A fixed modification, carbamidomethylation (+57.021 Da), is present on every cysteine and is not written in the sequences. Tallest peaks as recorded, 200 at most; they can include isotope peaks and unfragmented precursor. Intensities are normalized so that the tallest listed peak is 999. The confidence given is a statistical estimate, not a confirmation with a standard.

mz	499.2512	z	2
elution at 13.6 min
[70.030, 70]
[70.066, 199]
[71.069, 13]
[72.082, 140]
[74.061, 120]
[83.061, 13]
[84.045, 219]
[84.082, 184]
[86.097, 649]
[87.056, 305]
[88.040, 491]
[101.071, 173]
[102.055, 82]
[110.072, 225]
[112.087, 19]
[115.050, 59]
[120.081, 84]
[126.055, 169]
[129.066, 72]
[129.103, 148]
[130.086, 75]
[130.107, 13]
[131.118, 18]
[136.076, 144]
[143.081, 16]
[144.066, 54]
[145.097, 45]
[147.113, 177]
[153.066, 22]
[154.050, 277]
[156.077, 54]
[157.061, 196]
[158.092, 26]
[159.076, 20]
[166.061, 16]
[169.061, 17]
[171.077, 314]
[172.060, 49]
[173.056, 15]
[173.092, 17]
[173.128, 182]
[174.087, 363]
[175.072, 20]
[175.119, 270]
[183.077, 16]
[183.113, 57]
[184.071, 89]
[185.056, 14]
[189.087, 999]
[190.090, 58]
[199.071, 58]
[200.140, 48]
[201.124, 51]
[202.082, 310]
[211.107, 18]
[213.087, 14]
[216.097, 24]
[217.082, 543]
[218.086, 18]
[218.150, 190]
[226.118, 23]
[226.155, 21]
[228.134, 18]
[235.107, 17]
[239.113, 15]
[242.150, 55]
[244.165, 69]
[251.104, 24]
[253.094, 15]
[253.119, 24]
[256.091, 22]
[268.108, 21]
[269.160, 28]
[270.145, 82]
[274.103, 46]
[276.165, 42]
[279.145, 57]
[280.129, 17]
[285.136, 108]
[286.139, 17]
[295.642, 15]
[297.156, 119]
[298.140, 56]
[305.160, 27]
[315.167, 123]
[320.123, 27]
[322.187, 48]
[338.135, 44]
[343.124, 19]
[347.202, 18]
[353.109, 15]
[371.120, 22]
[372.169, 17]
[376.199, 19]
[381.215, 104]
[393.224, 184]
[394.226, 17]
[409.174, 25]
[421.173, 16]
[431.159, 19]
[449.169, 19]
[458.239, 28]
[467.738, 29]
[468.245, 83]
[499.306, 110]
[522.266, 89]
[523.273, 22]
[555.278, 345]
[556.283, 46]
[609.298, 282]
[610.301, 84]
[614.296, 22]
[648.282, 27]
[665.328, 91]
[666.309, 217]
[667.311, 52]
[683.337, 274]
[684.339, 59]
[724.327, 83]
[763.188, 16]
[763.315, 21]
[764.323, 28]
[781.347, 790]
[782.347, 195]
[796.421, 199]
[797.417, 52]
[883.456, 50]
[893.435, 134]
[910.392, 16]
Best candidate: NSLQSSYAK
P(correct): 0.99
Lower-ranked matches: nothing close
Modified residues: none
Molecular formula: C42H68N12O16
Mass error: +0.2 ppm
Matched intensity: 38%
Order taken from the database: none
Fragment assignments: 147.113 (y1) | 218.150 (y2) | 381.215 (y3) | 468.245 (y4) | 555.278 (y5) | 683.337 (y6) | 796.421 (y7) | 883.456 (y8) | 202.082 (b2) | 315.167 (b3) | 129.103 (y1-H2O) | 130.086 (y1-NH3) | 200.140 (y2-H2O) | 201.124 (y2-NH3) | 665.328 (y6-H2O) | 666.309 (y6-NH3) | 184.071 (b2-H2O) | 185.056 (b2-NH3) | 297.156 (b3-H2O) | 298.140 (b3-NH3) | 87.056 (a1) | 174.087 (a2) | 320.123 (internal SSY-H2O) | 338.135 (internal SSY) | 409.174 (internal SSYA) | 84.045 (Imm-Q-NH3) | 84.082 (Imm-K-NH3) | 86.097 (Imm-L/I) | 101.071 (Imm-Q) | 136.076 (Imm-Y) | 130.107 (y1-H2O 13C) | 556.283 (y5 13C) | 667.311 (y6-NH3 13C) | 684.339 (y6 13C)
Probably mixed in: SEGDSEAFR [z=2] - 175.119 (y1) | 217.082 (b2) | 274.103 (b3) | 322.187 (y2) | 393.224 (y3) | 522.266 (y4) | 609.298 (y5) | 724.327 (y6) | 781.347 (y7) | 910.392 (y8)

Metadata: Taxonomy: Myxococcus xanthus DK 1622. Protein digestion was performed with trypsin. The spectra were recorded on Q Exactive.